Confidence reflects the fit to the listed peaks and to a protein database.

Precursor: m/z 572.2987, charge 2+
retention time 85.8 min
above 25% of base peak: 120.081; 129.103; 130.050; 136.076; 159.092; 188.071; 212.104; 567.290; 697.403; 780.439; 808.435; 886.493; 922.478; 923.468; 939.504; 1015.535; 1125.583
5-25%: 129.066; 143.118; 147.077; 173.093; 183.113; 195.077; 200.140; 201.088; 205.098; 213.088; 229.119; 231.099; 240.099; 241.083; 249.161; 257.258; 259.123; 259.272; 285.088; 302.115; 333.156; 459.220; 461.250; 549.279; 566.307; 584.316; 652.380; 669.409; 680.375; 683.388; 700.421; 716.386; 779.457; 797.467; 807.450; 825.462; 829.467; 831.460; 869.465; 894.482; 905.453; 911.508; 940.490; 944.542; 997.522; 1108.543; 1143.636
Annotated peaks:
- W immonium, 159.092
- y1, 205.098
- b2-H2O, 240.099
- b2-NH3, 241.083
- y2-NH3, 302.115
- b8-H2O²⁺, 461.250
- b5-H2O, 566.307
- b5-NH3, 567.290
- b5, 584.316
- a6, 669.409
- b6-NH3, 680.375
- b6, 697.403
- y5, 716.386
- a7, 797.467
- b7-H2O, 807.450
- b7-NH3, 808.435
- b7, 825.462
- y6, 829.467
- y7-NH3, 869.465
- y7, 886.493
- a8, 911.508
- b8-NH3, 922.478
- b8, 939.504
- y8-H2O, 997.522
- y8, 1015.535
Candidate: QEGLRIQNW [very strong, 99%]
Molecular formula: C50H78N16O15; Calculated mass: 1142.5833 Da; Matched intensity: 44%; Species: Homo sapiens; Order taken from the database: none

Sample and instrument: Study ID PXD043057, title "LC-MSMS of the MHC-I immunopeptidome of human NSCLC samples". Sample species: Homo sapiens. Measurement was carried out with no protease digestion. Instrument for these spectra: orbitrap.